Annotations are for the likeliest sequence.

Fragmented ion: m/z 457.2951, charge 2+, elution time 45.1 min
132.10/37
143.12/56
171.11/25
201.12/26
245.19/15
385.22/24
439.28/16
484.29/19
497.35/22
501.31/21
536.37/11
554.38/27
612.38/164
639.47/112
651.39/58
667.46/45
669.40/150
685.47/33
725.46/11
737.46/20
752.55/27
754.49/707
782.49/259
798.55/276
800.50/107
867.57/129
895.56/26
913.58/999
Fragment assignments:
132.10,y1 +L
245.19,y2 +I
685.47,y6
798.55,y7 +L
385.22,b3 +DLR
484.29,b4 +V
612.38,b5 +K
669.40,b6 +G
782.49,b7 +I
651.39,b6-H2O
201.12,a2
754.49,a7
913.58,precursor
497.35,LRVK internal
Ranking:
  DLRVKGIL	good, 90%
  DIRVGKII	speculative, 5%
Explained intensity: 82% | Cleavages seen: 7 of 7 | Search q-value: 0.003 | Protein match: Histone-lysine N-methyltransferase EHMT1 (EHMT1, Q9H9B1) | Protein positions: 488-495 | Organism: Homo sapiens | Precursor neutral mass: 912.576 Da

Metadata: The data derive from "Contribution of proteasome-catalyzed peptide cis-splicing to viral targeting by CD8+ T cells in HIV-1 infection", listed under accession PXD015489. Source organism: Homo sapiens. Conditions of this sample: strain: C8166; material: T cell line cells; treatment: HIV-1 IIIB infection; extract: HLA class I-bound peptides (W6/32 immunoprecipitation). The peptides were measured without protease digestion. Instrument = Orbitrap Fusion Lumos.